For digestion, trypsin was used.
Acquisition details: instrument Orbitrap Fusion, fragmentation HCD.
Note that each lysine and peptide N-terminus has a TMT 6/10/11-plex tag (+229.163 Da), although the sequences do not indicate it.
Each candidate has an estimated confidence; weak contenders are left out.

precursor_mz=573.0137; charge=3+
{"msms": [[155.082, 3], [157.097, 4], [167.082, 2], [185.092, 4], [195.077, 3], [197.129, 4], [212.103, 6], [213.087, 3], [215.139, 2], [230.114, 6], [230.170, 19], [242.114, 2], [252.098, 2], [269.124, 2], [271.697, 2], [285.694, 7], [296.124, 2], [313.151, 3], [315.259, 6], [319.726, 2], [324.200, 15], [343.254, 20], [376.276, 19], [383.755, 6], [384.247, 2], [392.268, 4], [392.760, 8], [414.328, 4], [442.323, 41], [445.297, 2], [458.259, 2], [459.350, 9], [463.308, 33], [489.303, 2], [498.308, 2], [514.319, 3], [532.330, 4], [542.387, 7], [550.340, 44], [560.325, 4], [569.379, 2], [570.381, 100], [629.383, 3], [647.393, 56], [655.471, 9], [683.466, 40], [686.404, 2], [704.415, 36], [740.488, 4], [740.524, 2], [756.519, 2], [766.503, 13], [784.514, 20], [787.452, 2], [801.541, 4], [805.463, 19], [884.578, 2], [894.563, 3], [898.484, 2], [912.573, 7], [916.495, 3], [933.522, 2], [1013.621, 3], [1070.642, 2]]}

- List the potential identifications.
  - LVQITQTGPSSK | confident, 99%

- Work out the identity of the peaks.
  155.08 internal-GP, 157.10 internal-PS-CO, 167.08 internal-PS-H2O, 185.09 internal-PS, 197.13 internal-IT-H2O, 212.10 internal-TQ-H2O, 215.14 internal-IT, 230.11 internal-TQ, 230.17 whole tag, 242.11 internal-GPS, 315.26 a1, 324.20 y4(2+), 343.25 b1, 376.28 y1, 414.33 a2, 442.32 b2, 445.30 y2-H2O, 458.26 y7-H2O(2+), 463.31 y2, 532.33 y3-H2O, 542.39 a3, 550.34 y3, 570.38 b3, 629.38 y4-H2O, 647.39 y4, 655.47 a4, 683.47 b4, 686.40 y5-H2O, 704.42 y5, 756.52 a5, 766.50 b5-H2O, 784.51 b5, 787.45 y6-H2O, 805.46 y6, 884.58 a6, 894.56 b6-H2O, 912.57 b6, 916.50 y7-NH3, 933.52 y7, 1013.62 b7, 1070.64 b8

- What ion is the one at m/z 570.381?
  m/z 570.381 is assigned as b3, that is, the first 3 residues (LVQ), charge 1+.

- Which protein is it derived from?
  Protein lethal(2)essential for life (l(2)efl, P82147), residues 164 to 175.

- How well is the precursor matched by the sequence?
  Computed m/z 573.0135, giving +0.3 ppm error.

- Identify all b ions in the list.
  b1, b2, b3, b4, b5, b6, b7 and b8.